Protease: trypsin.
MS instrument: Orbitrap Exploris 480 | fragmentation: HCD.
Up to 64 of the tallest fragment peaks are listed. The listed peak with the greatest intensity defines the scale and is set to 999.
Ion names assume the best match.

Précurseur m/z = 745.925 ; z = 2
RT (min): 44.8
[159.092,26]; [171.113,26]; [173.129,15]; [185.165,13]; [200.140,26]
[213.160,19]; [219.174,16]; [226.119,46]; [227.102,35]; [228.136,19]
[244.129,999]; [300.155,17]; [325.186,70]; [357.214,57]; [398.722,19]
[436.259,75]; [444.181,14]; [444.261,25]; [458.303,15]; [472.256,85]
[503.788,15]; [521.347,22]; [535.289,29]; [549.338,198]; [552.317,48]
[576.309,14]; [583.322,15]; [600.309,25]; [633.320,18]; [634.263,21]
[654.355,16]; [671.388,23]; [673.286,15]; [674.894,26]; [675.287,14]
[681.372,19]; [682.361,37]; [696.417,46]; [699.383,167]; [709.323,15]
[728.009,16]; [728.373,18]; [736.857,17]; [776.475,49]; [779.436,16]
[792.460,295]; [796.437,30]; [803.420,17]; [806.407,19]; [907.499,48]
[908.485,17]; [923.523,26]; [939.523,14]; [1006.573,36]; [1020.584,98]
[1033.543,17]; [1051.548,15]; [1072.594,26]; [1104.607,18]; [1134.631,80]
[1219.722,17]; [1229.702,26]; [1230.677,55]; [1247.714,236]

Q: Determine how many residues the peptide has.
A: The peptide has 13 residues.

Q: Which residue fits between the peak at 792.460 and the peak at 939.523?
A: For a gap of 147.063, the match is phenylalanine (F), with residue mass 147.068.

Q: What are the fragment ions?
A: y2 +PQ at 244.129 | y3 +I at 357.214 | y7 at 792.460 | y8 +F at 939.523 | b2 +QV at 228.136 | b3 +P at 325.186 | b5 +QV at 552.317 | b6 +F at 699.383 | b7 +P at 796.437 | b9 +PL at 1006.573 | b10 +Q at 1134.631 | b11 +I at 1247.714 | y2-H2O at 226.119 | y2-NH3 at 227.102 | b5-NH3 at 535.289 | b6-H2O at 681.372 | b6-NH3 at 682.361 | b11-H2O at 1229.702 | b11-NH3 at 1230.677 | a2 at 200.140 | a6 at 671.388 | a11 at 1219.722 | int. PPLQ at 436.259 | int. PQVF at 472.256 | int. PPLQI at 549.338

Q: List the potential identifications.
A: QVPQVFPPLQIPQ 0.99

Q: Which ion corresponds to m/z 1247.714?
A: The signal at m/z 1247.714 corresponds to b11, namely the first 11 residues (QVPQVFPPLQI), charge 1+.

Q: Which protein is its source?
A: Prospero homeobox protein 1 (Prox1, P48437), residues 378 to 390.

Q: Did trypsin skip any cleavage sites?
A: None were missed.